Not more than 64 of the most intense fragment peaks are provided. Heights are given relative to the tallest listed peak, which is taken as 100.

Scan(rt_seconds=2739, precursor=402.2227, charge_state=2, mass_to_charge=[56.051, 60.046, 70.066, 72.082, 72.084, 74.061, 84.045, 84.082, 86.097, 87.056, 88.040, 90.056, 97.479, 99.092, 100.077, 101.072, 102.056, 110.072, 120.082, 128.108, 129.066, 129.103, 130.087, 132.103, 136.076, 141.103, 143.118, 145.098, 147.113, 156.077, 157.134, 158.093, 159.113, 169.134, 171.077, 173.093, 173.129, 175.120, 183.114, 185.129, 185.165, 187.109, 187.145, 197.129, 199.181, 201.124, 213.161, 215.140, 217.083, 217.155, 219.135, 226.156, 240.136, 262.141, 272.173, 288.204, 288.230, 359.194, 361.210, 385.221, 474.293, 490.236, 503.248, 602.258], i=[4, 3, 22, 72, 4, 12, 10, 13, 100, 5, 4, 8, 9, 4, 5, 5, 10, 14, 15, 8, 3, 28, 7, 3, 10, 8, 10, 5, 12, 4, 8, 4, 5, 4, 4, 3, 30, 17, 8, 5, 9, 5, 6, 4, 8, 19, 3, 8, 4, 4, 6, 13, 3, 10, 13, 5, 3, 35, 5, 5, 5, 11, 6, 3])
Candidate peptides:
1) VTIMPKD (weak, 45%)
Interpreted peaks:
imm(P)	70.066
imm(V)	72.082
imm(T)	74.061
imm(K-NH3)	84.082
imm(L/I)	86.097
imm(D)	88.040
a2	173.129
b2-H2O	183.114
internal TI-CO	187.145
internal TI-H2O	197.129
b2	201.124
internal TI	215.140
internal PK	226.156
y2	262.141
y3	359.194
y4	490.236

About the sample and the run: Conditions of this sample: organism: Montipora capitata; material: skeletal matrix; treatment: non-bleached. Proteins were proteolysed with trypsin. Fragmentation: HCD; instrument: Q Exactive.